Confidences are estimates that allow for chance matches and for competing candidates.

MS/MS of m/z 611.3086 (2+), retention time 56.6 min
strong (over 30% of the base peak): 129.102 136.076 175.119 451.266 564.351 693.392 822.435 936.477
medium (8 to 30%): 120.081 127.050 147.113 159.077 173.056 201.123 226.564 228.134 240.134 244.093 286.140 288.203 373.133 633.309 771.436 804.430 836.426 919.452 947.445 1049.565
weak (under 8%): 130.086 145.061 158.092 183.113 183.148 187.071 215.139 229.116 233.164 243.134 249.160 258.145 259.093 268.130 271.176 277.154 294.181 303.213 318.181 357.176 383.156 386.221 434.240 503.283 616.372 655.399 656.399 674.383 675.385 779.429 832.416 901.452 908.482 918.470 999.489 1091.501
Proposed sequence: GDINEEIYLR (0.99)
Molecular formula: C53H84N14O19
Calculated monoisotopic mass: 1220.6037 Da
Intensity explained: 68%
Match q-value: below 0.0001
Peptide ends: one end was not made by the enzyme
Assigned peaks: 136.076 imm Y | 145.061 a2 | 158.092 y1-NH3 | 173.056 b2 | 175.119 y1 | 201.123 DI-CO internal | 215.139 EI-CO internal | 228.134 IN internal | 229.116 DI internal | 243.134 EI internal | 244.093 NE internal | 249.160 IY-CO internal | 258.145 a3 | 259.093 EE internal | 268.130 b3-H2O | 271.176 y2-NH3 | 277.154 IY internal | 286.140 b3 | 288.203 y2 | 357.176 INE internal | 373.133 NEE internal | 383.156 b4-NH3 | 434.240 y3-NH3 | 451.266 y3 | 564.351 y4 | 675.385 y5-H2O | 693.392 y5 | 804.430 y6-H2O | 822.435 y6 | 918.470 y7-H2O | 919.452 y7-NH3 | 936.477 y7 | 1049.565 y8

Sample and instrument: The sample under study is from Fervidobacterium pennivorans DSM 9078. Experimental condition: strain: DSM 9078; genome: CP003260. Protease: trypsin. Run on Orbitrap Exploris 480.